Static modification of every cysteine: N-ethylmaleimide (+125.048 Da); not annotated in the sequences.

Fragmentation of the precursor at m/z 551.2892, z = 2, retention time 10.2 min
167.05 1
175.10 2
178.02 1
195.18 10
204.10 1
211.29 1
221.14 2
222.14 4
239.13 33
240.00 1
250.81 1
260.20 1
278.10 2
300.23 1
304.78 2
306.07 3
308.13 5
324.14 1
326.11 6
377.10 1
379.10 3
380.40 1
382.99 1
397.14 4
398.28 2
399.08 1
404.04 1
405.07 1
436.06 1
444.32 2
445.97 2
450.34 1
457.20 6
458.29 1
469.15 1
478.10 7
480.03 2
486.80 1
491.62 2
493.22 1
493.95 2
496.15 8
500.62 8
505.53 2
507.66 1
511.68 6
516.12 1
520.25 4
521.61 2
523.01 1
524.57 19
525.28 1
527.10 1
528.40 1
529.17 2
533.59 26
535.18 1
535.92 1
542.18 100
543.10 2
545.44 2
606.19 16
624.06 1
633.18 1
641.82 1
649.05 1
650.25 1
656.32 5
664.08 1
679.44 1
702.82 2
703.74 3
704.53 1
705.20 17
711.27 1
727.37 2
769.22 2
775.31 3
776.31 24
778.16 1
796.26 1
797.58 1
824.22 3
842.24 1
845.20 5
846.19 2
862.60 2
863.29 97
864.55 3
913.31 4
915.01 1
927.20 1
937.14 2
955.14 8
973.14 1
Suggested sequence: THSAVGASMLK - almost certain
Chemical formula: C46H80N14O15S
Calculated monoisotopic mass: 1100.5648 Da
Precursor error: -0.9 ppm
Precursor neutral mass: 1100.564 Da
Order not shown by the fragments: G6-K11
Explained peaks: 606.19 (y6) | 705.20 (y7) | 776.31 (y8) | 863.29 (y9) | 500.62 (y10²⁺) | 239.13 (b2) | 326.11 (b3) | 397.14 (b4) | 496.15 (b5) | 845.20 (y9-H2O) | 308.13 (b3-H2O) | 379.10 (b4-H2O) | 824.22 (b9-H2O) | 542.18 (p-H2O²⁺) | 846.19 (y9-H2O isotope)

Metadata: Proteins were subjected to digestion with trypsin. The spectra come from Orbitrap Fusion Lumos, and fragmentation was by CID. Fragments were measured at unit resolution, so match them within 0.5 m/z.